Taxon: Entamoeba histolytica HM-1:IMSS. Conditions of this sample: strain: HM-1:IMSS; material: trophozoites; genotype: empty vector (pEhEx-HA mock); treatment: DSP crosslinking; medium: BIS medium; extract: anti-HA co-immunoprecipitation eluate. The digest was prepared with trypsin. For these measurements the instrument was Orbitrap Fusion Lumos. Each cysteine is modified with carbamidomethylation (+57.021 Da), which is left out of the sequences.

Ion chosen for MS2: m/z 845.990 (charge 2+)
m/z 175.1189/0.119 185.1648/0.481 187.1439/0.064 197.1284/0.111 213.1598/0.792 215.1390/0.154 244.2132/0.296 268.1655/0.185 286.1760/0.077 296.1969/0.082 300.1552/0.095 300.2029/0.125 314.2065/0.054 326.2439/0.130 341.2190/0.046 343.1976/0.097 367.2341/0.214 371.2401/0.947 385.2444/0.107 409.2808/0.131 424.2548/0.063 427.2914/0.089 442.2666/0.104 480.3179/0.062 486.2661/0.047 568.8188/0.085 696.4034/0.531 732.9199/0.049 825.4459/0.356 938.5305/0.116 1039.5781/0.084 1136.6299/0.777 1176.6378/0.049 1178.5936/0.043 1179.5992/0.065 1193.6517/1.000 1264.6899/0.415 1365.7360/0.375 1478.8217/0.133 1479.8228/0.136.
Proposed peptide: IVITAGPTIEPIDPVR
Confidence: 99%
Modifications: none | Chemical formula: C77H131N19O23 | Monoisotopic mass: 1689.9665 Da | Precursor neutral mass: 1689.965 Da | Stretches of unproven order: I1-V2, P11-I12, P14-V15
Peak identities: y1 = 175.1189; y3 = 371.2401; y4 = 486.2661; y6 = 696.4034; y7 = 825.4459; y8 = 938.5305; y9 = 1039.5781; y10 = 1136.6299; y10++ = 568.8188; y11 = 1193.6517; y12 = 1264.6899; y13 = 1365.7360; y14 = 1478.8217; b2 = 213.1598; b3 = 326.2439; b4 = 427.2914; b4-H2O = 409.2808; b5-H2O = 480.3179; a2 = 185.1648; internal IT-CO = 187.1439; internal PV = 197.1284; internal IT = 215.1390; internal ITA-H2O = 268.1655; internal ITA = 286.1760; internal VIT-H2O = 296.1969; internal VIT = 314.2065; internal ITAG = 343.1976; internal VITA = 385.2444; y14 iso1 = 1479.8228